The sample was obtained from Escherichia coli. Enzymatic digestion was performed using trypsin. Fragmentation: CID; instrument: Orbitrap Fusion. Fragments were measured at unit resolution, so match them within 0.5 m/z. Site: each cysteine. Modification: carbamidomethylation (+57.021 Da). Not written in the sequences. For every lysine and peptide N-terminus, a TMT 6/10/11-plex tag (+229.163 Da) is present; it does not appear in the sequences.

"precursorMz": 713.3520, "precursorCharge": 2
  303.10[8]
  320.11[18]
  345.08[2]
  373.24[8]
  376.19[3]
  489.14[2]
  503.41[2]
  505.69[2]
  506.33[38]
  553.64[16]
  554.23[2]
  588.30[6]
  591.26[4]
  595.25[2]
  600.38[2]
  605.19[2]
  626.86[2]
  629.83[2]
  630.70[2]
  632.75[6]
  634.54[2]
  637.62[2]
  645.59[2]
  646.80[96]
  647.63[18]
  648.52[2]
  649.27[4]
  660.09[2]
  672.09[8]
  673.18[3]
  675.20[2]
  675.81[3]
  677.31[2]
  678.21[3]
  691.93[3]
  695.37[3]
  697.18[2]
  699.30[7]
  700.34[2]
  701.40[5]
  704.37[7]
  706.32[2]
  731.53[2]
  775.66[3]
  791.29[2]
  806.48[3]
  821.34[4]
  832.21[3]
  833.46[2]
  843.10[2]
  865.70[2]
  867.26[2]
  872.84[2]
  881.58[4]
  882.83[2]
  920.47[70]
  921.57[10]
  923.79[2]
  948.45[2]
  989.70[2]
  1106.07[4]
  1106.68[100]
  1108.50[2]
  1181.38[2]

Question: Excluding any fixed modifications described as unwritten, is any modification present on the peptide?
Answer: None to report.

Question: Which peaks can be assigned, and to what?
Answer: y2+ (320.11), y3+ (506.33), y4+ (605.19), b4+ (706.32), b5+ (821.34), b6+ (920.47), b7+ (1106.68), prec-H2O++ (704.37), b6+ isotope (921.57)

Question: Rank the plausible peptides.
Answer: SELFDVWWD, probability 0.98